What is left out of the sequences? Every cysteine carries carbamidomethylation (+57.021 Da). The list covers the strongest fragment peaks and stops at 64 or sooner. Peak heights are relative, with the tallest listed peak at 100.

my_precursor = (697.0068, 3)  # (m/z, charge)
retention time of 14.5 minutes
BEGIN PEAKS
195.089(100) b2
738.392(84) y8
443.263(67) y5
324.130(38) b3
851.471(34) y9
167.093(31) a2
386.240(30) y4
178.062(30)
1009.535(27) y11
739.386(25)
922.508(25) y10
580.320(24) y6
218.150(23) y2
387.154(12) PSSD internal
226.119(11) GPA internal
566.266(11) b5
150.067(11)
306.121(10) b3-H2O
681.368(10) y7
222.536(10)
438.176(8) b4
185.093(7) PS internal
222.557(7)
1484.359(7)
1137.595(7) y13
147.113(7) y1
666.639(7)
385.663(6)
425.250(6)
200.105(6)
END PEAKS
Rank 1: GHENKPSSDGASALGTHGPAAK
Reliability: 0.99
Chemical formula: C86H137N29O32 | Cleavages seen: 15 of 21 | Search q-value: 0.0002 | Taxon: Sordaria macrospora | Order not shown by the fragments: G1-H2, P6-D9, G10-A11, P19-A20

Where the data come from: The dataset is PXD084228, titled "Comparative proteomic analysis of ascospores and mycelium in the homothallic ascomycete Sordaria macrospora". Sample organism: Sordaria macrospora. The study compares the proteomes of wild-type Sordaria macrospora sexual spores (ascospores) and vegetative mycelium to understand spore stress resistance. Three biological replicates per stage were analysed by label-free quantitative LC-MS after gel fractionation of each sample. Sample conditions: genotype: wild type; medium: SWG medium. The digesting enzyme was trypsin. Mass spectrometer: Q Exactive HF. Fragmentation method: HCD.